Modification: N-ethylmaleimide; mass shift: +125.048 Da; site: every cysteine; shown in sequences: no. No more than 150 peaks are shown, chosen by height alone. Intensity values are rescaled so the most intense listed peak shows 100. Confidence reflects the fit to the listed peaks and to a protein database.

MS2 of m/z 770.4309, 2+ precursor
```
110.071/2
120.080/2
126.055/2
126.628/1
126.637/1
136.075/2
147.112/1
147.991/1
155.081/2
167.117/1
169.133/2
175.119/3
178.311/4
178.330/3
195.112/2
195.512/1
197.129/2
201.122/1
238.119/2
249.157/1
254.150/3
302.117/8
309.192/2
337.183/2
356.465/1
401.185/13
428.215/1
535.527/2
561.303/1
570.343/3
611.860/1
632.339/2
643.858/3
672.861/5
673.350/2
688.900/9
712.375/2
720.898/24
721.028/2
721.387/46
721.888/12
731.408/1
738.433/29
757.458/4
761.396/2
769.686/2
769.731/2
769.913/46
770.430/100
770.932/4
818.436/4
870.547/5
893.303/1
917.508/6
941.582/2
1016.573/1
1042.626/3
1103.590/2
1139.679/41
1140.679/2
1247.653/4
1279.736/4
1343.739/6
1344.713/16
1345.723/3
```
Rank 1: VPGM(ox)PTAIENIILR
ID confidence: confident, 99%
Could also be: none in contention
Mods: oxidation on M4
Formula: C68H118N18O20S
Mass error: -1.2 ppm
Share of listed intensity explained: 58%
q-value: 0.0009
Observed mass: 1538.847 Da
Residues the ladder does not order: E9-L13
Annotated peaks: 169.133 a2, 175.119 y1, 197.129 b2, 254.150 b3, 302.117 int PGM(ox), 401.185 b4, 428.215 int AIEN, 570.343 y10²⁺, 611.860 y11-CH4SO²⁺, 643.858 y11²⁺, 688.900 y13-CH4SO²⁺, 720.898 y13²⁺, 738.433 p-CH4SO²⁺, 757.458 y6, 770.430 p²⁺, 770.932 p²⁺ iso1, 870.547 y7, 941.582 y8, 1042.626 y9, 1139.679 y10, 1140.679 y10 iso1, 1279.736 y12-CH4SO, 1343.739 y12

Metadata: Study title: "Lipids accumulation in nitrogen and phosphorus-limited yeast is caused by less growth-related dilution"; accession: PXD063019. Species in the dataset: Yarrowia lipolytica and Rhodotorula toruloides. Conditions of this sample: strain: IFO0880; material: cells; method: label-free data-dependent acquisition, Orbitrap Fusion Lumos. Digestion: trypsin. The fragments were produced by HCD.